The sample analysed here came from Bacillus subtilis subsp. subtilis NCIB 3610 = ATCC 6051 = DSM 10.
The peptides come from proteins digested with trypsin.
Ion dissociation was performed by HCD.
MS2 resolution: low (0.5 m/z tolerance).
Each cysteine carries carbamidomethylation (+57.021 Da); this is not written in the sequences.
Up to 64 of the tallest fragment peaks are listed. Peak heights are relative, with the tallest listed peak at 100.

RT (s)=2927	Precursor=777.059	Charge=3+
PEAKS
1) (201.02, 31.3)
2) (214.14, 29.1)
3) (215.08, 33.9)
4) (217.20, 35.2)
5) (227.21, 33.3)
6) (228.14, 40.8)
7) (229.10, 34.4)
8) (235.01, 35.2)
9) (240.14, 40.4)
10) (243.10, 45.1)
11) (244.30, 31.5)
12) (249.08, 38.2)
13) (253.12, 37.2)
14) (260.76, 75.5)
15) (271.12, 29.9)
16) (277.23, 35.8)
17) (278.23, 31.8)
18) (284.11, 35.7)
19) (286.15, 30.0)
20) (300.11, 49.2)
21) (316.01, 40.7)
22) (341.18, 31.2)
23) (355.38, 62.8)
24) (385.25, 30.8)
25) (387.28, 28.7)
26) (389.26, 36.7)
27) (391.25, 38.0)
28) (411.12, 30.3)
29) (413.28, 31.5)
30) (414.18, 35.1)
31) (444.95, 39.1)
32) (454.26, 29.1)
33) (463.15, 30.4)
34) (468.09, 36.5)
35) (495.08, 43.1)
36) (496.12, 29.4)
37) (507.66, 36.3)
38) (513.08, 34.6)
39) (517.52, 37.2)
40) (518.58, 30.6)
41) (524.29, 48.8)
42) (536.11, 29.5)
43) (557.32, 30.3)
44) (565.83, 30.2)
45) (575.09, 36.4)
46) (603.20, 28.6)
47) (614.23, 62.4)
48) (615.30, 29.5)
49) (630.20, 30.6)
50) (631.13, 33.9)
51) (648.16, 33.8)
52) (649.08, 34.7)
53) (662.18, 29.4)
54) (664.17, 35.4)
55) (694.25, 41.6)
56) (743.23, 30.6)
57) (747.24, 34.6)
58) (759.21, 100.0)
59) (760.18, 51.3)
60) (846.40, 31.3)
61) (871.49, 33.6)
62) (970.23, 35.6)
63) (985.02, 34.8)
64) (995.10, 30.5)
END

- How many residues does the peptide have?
  Number of residues: 20.

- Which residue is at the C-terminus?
  Lysine [K].

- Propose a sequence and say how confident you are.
  M[+15.9949]ENQEVVLSIDAIQEPEQIK
Estimated probability: 99%
Alternatives: none in contention

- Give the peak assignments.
  277.23 b2 | 391.25 b3 | 517.52 y4 | 846.40 b7 | 871.49 y7 | 970.23 y17++